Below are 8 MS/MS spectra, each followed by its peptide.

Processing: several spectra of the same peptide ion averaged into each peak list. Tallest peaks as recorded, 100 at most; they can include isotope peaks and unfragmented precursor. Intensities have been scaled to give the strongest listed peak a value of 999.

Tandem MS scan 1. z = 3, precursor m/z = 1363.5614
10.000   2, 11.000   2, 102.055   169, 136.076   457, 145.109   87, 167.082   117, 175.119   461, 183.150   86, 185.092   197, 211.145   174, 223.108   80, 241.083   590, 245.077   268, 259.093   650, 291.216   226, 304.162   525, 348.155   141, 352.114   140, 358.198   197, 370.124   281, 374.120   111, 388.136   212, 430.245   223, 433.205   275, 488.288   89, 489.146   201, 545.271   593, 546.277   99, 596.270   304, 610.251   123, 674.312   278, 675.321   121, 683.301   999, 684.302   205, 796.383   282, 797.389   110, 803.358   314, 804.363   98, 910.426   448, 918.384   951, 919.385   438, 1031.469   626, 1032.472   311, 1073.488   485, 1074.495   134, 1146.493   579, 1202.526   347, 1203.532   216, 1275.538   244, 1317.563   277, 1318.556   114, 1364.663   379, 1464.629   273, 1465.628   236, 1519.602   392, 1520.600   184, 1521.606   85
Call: [iTRAQ4plex]-DGIDEEDIDEEDIEEEEEPSYFDEYNLSYEER
Match confidence: confident
Assigned peaks:
Imm-E 102.055
Imm-Y 136.076
whole tag 145.109
internal PS-H2O 167.082
y1 175.119
internal PS 185.092
internal EE-H2O 241.083
internal DE 245.077
internal EE 259.093
y2 304.162
internal PSY 348.155
internal EEE-H2O 370.124
internal DEE 374.120
internal EEE 388.136
b3 430.245
y3 433.205
internal DEED 489.146
b4 545.271
b4 isotope 546.277
y4 596.270
internal PSYFD 610.251
b5 674.312
b5 isotope 675.321
y5 683.301
y5 isotope 684.302
y6 796.383
y6 isotope 797.389
b6 803.358
b6 isotope 804.363
y7 910.426
b7 918.384
b7 isotope 919.385
b8 1031.469
b8 isotope 1032.472
y8 1073.488
y8 isotope 1074.495
b9 1146.493
y9 1202.526
y9 isotope 1203.532
b10 1275.538
y10 1317.563
y10 isotope 1318.556
y11 1464.629
y11 isotope 1465.628
b12 1519.602
b12 isotope 1520.600
b12 2nd isotope 1521.606

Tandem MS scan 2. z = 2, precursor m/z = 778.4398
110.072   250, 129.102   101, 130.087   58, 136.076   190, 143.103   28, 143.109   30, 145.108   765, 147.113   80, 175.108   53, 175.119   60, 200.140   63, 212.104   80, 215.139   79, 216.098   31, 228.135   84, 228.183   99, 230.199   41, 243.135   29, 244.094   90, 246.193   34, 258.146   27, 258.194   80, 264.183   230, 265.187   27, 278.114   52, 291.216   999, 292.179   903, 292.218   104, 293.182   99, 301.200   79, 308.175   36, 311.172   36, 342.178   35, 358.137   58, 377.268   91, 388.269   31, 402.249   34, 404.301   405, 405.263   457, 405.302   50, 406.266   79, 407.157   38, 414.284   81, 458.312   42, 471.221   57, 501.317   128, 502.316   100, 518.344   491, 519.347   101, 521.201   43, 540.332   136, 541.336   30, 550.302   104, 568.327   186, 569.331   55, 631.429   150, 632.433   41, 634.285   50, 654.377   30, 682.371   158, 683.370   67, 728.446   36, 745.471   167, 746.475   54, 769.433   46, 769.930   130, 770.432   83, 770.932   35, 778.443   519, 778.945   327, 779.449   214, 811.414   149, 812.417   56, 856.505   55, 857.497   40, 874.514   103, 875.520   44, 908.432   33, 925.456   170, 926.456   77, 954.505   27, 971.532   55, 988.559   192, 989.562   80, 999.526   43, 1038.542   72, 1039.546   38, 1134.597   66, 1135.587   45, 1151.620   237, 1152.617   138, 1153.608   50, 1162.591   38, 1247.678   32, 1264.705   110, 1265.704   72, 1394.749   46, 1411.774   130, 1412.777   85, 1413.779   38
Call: [iTRAQ4plex]-FIYNENINIK[iTRAQ4plex]
Match confidence: confident
Assigned peaks:
Imm-Y 136.076
whole tag 145.108
internal NI-CO 200.140
internal NE-CO 216.098
internal NI 228.135
internal NE 244.094
a1 264.183
a1 isotope 265.187
internal YN 278.114
y1 291.216
b1 292.179
y1 isotope 292.218
b1 isotope 293.182
internal NIN 342.178
internal NEN 358.137
a2 377.268
y2 404.301
b2 405.263
y2 isotope 405.302
b2 isotope 406.266
internal YNE 407.157
internal NENI 471.221
y3-NH3 501.317
y3 518.344
y3 isotope 519.347
internal YNEN 521.201
a3 540.332
a3 isotope 541.336
b3 568.327
b3 isotope 569.331
y4 631.429
y4 isotope 632.433
a4 654.377
b4 682.371
b4 isotope 683.370
y5-NH3 728.446
y5 745.471
y5 isotope 746.475
precursor-H2O^2+ 769.433
precursor-NH3^2+ 769.930
precursor-NH3^2+ isotope 770.432
precursor-NH3^2+ 2nd isotope 770.932
precursor^2+ 778.443
precursor^2+ isotope 778.945
precursor^2+ 2nd isotope 779.449
b5 811.414
b5 isotope 812.417
y6-H2O 856.505
y6-H2O isotope 857.497
y6 874.514
y6 isotope 875.520
b6-NH3 908.432
b6 925.456
b6 isotope 926.456
y7-NH3 971.532
y7 988.559
y7 isotope 989.562
b7 1038.542
b7 isotope 1039.546
y8 1151.620
y8 isotope 1152.617
y8 2nd isotope 1153.608
y9 1264.705
y9 isotope 1265.704

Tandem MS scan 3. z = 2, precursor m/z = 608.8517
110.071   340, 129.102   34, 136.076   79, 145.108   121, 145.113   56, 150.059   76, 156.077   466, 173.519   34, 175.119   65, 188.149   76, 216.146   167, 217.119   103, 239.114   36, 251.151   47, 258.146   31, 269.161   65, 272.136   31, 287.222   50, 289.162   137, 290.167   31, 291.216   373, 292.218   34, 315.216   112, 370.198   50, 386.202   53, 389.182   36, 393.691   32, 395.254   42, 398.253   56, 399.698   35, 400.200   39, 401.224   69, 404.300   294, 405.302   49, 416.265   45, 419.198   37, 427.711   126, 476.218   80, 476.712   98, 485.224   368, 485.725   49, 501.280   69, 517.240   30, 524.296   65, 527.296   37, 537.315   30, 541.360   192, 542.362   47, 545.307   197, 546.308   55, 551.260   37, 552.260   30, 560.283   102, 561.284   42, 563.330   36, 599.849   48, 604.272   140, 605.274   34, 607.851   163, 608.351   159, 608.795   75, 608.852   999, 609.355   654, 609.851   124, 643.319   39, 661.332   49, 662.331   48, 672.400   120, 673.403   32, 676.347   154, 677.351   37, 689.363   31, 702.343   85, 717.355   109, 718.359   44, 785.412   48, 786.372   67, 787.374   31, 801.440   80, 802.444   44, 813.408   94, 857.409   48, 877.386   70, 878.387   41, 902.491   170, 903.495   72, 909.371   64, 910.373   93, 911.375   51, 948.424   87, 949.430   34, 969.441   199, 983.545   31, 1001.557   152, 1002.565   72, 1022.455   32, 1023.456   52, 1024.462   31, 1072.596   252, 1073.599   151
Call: [iTRAQ4plex]-AVTEMHLK[iTRAQ4plex]
Match confidence: confident
Assigned peaks:
Imm-H 110.071
whole tag 145.108
b1 216.146
a2 287.222
y1 291.216
y1 isotope 292.218
b2 315.216
b3-H2O 398.253
y5^2+ 401.224
y2 404.300
y2 isotope 405.302
b3 416.265
y7^2+ 501.280
b4-H2O 527.296
y3 541.360
y3 isotope 542.362
b4 545.307
b4 isotope 546.308
precursor-H2O^2+ 599.849
precursor^2+ 608.852
precursor^2+ isotope 609.355
precursor^2+ 2nd isotope 609.851
y4 672.400
y4 isotope 673.403
b5 676.347
b5 isotope 677.351
a6 785.412
y5 801.440
y5 isotope 802.444
b6 813.408
y6 902.491
y6 isotope 903.495
y7-H2O 983.545
y7 1001.557
y7 isotope 1002.565

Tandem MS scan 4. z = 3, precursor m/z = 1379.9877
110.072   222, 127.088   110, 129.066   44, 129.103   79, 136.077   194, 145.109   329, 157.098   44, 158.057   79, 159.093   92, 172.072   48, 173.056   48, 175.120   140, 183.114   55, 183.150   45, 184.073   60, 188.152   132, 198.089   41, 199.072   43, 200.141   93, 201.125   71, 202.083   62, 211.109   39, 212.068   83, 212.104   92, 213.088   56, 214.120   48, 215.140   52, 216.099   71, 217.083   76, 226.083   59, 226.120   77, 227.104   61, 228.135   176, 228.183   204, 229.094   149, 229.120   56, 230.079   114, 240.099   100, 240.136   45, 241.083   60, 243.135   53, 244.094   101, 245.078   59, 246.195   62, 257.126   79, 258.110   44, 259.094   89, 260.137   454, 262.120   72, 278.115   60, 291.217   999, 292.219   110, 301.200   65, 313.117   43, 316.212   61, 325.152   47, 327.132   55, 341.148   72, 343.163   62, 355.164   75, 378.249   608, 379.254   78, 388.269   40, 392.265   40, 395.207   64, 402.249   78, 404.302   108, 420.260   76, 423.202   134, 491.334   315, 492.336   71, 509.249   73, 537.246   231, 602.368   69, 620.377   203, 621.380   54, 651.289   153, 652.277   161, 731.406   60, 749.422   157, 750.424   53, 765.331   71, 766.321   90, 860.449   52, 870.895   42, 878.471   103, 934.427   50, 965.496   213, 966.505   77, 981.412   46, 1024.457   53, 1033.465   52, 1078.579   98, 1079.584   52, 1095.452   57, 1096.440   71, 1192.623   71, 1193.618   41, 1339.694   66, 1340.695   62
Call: [iTRAQ4plex]-DYNNNTNDEQNK[iTRAQ4plex]QQSLFDDNIFNLSEEELSK[iTRAQ4plex]
Match confidence: confident
Assigned peaks:
Imm-Y 136.077
whole tag 145.109
internal SL-H2O 183.114
internal NT-H2O 198.089
internal SE-H2O 199.072
internal NI-CO 200.141
internal SL 201.125
internal ND-CO 202.083
internal EL-CO 215.140
internal NT 216.099
internal SE 217.083
internal NI 228.135
internal NN 229.094
internal ND 230.079
internal EQ-H2O 240.099
internal EE-H2O 241.083
internal EL 243.135
internal DE 245.078
internal QQ 257.126
internal EQ 258.110
internal EE 259.094
b1 260.137
internal FN 262.120
internal YN 278.115
y1 291.217
y1 isotope 292.219
internal DNI 343.163
y2 378.249
y2 isotope 379.254
a2 395.207
b2 423.202
y3 491.334
y3 isotope 492.336
a3 509.249
b3 537.246
y4-H2O 602.368
y4 620.377
y4 isotope 621.380
b4 651.289
y5-H2O 731.406
y5 749.422
y5 isotope 750.424
b5 765.331
y6-H2O 860.449
y6 878.471
y7 965.496
y7 isotope 966.505
y8 1078.579
y8 isotope 1079.584
b8 1095.452
b8 isotope 1096.440
y9 1192.623
y9 isotope 1193.618
y10 1339.694
y10 isotope 1340.695

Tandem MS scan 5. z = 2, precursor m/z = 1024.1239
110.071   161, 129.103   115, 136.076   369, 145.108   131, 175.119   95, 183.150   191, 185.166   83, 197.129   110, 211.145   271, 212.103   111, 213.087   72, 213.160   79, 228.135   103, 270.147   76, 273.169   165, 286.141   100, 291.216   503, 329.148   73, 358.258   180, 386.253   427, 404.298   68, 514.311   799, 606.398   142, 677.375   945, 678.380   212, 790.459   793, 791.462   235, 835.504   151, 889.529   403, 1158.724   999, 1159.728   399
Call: [iTRAQ4plex]-GALQYLVPILTQTLTK[iTRAQ4plex]
Match confidence: confident
Assigned peaks:
Imm-Y 136.076
whole tag 145.108
internal PI-CO 183.150
internal LV-CO 185.166
internal VP 197.129
internal PI 211.145
internal LV 213.160
b2 273.169
y1 291.216
a3 358.258
b3 386.253
b4 514.311
y4 606.398
b5 677.375
b5 isotope 678.380
b6 790.459
b6 isotope 791.462
y6 835.504
b7 889.529
y9 1158.724
y9 isotope 1159.728

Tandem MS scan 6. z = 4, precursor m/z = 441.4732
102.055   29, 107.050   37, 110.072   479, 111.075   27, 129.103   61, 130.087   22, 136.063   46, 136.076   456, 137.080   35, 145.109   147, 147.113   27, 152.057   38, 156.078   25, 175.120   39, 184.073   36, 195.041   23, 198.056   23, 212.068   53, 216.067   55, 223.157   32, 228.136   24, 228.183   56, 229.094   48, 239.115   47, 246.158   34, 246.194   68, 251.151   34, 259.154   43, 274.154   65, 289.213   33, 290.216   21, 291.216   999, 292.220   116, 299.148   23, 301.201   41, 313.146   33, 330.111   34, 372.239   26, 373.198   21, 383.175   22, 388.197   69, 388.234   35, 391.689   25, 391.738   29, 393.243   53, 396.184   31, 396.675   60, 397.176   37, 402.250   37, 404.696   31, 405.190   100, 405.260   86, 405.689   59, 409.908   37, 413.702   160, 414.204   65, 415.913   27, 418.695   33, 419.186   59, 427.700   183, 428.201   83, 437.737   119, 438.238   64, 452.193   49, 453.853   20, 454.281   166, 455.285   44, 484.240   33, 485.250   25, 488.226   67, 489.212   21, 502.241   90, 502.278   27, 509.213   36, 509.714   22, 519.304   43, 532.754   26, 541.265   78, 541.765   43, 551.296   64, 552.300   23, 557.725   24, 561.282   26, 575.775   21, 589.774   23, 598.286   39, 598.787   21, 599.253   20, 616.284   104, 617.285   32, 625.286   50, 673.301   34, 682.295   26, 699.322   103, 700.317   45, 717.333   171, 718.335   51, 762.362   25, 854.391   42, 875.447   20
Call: [iTRAQ4plex]-ENNNTHINNNYK[iTRAQ4plex]
Match confidence: confident
Assigned peaks:
Imm-E 102.055
Imm-H 110.072
Imm-H isotope 111.075
Imm-Y 136.076
Imm-Y isotope 137.080
whole tag 145.109
internal HI-CO 223.157
internal IN 228.136
internal NN 229.094
internal TH 239.115
a1 246.158
internal HI 251.151
b1 274.154
y1 291.216
y1 isotope 292.220
b2 388.197
b6-H2O^2+ 418.695
b6-NH3^2+ 419.186
b6^2+ 427.700
b6^2+ isotope 428.201
y2 454.281
y2 isotope 455.285
b7^2+ 484.240
b3 502.241
b8-NH3^2+ 532.754
b8^2+ 541.265
b8^2+ isotope 541.765
y3-NH3 551.296
y3-NH3 isotope 552.300
b9-NH3^2+ 589.774
b9^2+ 598.286
b9^2+ isotope 598.787
b4-NH3 599.253
b4 616.284
b4 isotope 617.285
b5-H2O 699.322
b5-H2O isotope 700.317
b5 717.333
b5 isotope 718.335
b6 854.391

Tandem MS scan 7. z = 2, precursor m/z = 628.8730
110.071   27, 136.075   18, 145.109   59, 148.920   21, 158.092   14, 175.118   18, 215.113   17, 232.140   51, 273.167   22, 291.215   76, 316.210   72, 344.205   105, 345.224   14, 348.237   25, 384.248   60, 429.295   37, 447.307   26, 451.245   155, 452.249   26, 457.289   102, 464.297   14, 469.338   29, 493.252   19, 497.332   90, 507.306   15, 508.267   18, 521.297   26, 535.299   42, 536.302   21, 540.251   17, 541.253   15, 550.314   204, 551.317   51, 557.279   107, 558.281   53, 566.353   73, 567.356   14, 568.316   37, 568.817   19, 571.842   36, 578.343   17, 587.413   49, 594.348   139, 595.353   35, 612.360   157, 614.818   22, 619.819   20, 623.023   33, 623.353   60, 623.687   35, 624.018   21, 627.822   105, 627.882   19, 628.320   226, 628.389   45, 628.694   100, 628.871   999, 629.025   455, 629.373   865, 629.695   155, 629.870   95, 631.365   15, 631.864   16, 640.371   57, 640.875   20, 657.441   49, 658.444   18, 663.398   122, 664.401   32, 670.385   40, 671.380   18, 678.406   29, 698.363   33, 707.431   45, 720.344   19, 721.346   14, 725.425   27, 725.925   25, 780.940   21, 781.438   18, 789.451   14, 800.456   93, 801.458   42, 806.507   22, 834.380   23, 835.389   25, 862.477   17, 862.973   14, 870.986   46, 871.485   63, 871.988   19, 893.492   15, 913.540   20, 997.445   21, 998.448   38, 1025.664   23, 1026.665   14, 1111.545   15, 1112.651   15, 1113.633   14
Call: [iTRAQ4plex]-AGALHIVC[Carbamidomethyl]K[iTRAQ4plex]
Match confidence: confident
Assigned peaks:
Imm-H 110.071
whole tag 145.109
b2 273.167
y1 291.215
a3 316.210
b3 344.205
a4 429.295
y2 451.245
y2 isotope 452.249
b4 457.289
y3 550.314
y3 isotope 551.317
a5 566.353
a5 isotope 567.356
b5 594.348
b5 isotope 595.353
precursor^2+ 628.871
precursor^2+ isotope 629.373
precursor^2+ 2nd isotope 629.870
y4 663.398
y4 isotope 664.401
b6 707.431
y5 800.456
y5 isotope 801.458
b7 806.507
y6 913.540

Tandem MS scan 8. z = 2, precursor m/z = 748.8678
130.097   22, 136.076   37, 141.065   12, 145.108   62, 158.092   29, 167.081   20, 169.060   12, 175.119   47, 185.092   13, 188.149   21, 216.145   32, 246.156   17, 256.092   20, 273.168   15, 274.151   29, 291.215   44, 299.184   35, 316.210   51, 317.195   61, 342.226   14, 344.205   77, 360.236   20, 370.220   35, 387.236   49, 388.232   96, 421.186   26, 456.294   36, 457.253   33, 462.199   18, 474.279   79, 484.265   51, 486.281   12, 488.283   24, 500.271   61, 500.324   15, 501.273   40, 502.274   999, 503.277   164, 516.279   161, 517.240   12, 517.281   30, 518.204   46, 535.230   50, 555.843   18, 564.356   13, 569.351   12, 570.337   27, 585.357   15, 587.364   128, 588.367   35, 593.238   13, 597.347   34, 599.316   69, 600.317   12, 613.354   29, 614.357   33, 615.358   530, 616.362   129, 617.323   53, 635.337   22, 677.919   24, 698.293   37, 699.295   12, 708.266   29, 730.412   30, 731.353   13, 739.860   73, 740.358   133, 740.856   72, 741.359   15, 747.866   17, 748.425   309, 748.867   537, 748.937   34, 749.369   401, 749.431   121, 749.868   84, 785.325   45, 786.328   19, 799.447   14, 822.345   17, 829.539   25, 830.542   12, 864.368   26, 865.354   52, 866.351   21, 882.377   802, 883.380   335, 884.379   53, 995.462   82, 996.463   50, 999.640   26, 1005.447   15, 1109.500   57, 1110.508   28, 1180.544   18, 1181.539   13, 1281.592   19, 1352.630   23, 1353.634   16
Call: [iTRAQ4plex]-ATANLPSYNMDR
Match confidence: confident
Assigned peaks:
Imm-Y 136.076
whole tag 145.108
y1-NH3 158.092
internal PS-H2O 167.081
y1 175.119
internal PS 185.092
a1 188.149
b1 216.145
b2-H2O 299.184
b2 317.195
a3 360.236
b3-H2O 370.220
b3 388.232
y3 421.186
internal PSYN 462.199
a4 474.279
b4-H2O 484.265
b4 502.274
b4 isotope 503.277
y4-NH3 518.204
y4 535.230
a5 587.364
a5 isotope 588.367
internal PSYNM 593.238
b5-H2O 597.347
b5 615.358
b5 isotope 616.362
y5 698.293
y5 isotope 699.295
internal PSYNMD 708.266
precursor-H2O^2+ 739.860
precursor-NH3^2+ 740.358
precursor-NH3^2+ isotope 740.856
precursor-NH3^2+ 2nd isotope 741.359
precursor^2+ 748.867
precursor^2+ isotope 749.369
precursor^2+ 2nd isotope 749.868
y6 785.325
y6 isotope 786.328
b7 799.447
y7-H2O 864.368
y7-NH3 865.354
y7-NH3 isotope 866.351
y7 882.377
y7 isotope 883.380
y7 2nd isotope 884.379
y8 995.462
y8 isotope 996.463
y9 1109.500
y9 isotope 1110.508
y10 1180.544
y10 isotope 1181.539
y11 1281.592

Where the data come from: Origin (species): Plasmodium falciparum. Frag. method: HCD.